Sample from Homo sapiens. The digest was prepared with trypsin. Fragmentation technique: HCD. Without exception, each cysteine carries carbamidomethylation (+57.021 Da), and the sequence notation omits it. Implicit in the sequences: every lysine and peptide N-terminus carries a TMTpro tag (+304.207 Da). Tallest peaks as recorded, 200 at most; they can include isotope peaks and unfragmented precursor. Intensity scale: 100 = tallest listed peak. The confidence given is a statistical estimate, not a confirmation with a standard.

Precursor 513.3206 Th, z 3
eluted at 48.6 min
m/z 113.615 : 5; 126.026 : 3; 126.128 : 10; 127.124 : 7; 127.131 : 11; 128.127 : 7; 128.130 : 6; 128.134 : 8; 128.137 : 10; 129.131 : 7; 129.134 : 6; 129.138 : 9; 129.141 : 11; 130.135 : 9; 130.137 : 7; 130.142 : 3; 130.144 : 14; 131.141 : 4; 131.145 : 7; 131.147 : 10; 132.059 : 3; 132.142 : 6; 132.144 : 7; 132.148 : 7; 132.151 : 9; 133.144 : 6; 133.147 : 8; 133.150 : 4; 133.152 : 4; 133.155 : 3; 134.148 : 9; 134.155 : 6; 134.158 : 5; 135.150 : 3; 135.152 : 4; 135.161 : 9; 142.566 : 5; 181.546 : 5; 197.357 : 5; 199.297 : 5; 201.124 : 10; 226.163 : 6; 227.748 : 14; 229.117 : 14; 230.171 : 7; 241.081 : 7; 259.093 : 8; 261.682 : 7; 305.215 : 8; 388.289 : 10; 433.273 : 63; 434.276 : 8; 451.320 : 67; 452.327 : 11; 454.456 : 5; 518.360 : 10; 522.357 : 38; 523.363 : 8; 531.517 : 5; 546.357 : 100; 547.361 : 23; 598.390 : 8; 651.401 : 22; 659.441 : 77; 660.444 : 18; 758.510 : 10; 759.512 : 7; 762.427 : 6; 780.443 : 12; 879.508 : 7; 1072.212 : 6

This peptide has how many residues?
Length: 8 residues.

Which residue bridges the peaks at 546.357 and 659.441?
Measured gap 113.084 versus residue mass 113.084: a match to leucine or isoleucine (L/I).

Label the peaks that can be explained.
reporter	126.128
reporter	127.124
reporter	127.131
reporter	128.127
reporter	128.130
reporter	128.134
reporter	128.137
reporter	129.131
reporter	129.134
reporter	129.138
reporter	129.141
reporter	130.135
reporter	130.137
reporter	130.142
reporter	130.144
reporter	131.141
reporter	131.145
reporter	131.147
reporter	132.142
reporter	132.144
reporter	132.148
reporter	132.151
reporter	133.144
reporter	133.147
reporter	133.150
reporter	133.152
reporter	133.155
reporter	134.148
reporter	134.155
reporter	134.158
reporter	135.150
reporter	135.152
reporter	135.161
internal-VE-CO	201.124
y(1) 2+	226.163
internal-VE	229.117
internal-EE-H2O	241.081
internal-EE	259.093
y(2) 2+	261.682
tag ion	305.215
b(1)	433.273
b(1) 13C	434.276
y(1)	451.320
y(1) 13C	452.327
a(2)	518.360
y(2)	522.357
y(2) 13C	523.363
b(2)	546.357
b(2) 13C	547.361
y(3)	651.401
b(3)	659.441
b(3) 13C	660.444
b(4)	758.510
b(4) 13C	759.512
y(4)-H2O	762.427
y(4)	780.443
y(5)	879.508

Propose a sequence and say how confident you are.
QIIVEEAK
Chance of being right: 99%

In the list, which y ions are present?
y1, y2, y3, y4 and y5.

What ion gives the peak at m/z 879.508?
m/z 879.508 is identified as y(5), representing the last 5 residues (VEEAK), charge 1+.

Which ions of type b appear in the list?
b1, b2, b3 and b4.